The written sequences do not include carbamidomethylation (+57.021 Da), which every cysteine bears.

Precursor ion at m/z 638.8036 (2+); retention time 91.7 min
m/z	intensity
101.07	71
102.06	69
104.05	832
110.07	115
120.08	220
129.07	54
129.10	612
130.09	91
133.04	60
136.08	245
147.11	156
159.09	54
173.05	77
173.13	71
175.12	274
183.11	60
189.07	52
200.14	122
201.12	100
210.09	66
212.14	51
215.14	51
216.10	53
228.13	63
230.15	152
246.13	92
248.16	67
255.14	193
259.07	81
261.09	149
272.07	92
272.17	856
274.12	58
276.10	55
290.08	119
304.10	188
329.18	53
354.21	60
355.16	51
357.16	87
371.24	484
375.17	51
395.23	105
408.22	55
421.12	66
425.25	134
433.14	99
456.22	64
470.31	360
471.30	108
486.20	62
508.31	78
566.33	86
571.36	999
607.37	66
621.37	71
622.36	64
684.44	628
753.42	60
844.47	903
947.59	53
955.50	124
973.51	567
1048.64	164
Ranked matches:
1. DGMECLTVVPR, probability 0.99
Molecular formula: C52H89N15O18S2 | Monoisotopic mass: 1275.5951 Da | Mass error: -2.0 ppm | Matched intensity: 69% | Bonds covered: 9 of 10 | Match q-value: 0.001 | Termini: one end was not made by the enzyme
Assignments: 102.06: E immonium; 104.05: M immonium; 133.04: C(cam) immonium; 173.05: b2; 173.13: int TV-CO; 175.12: y1; 183.11: int TV-H2O; 189.07: int GM; 201.12: int TV; 215.14: int LT; 246.13: int CL-CO; 255.14: y2-NH3; 261.09: int ME; 272.07: int EC-H2O; 272.17: y2; 274.12: int CL; 276.10: a3; 290.08: int EC; 304.10: b3; 354.21: y3-NH3; 357.16: int CLT-H2O; 371.24: y3; 375.17: int CLT; 421.12: int MEC; 433.14: b4; 470.31: y4; 571.36: y5; 684.44: y6; 844.47: y7; 955.50: y8-H2O; 973.51: y8

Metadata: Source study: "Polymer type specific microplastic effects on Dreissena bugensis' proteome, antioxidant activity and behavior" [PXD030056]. This one is from Dreissena rostriformis bugensis. The sample: material: digestive gland. enzyme=trypsin. Which instrument? Q Exactive HF-X.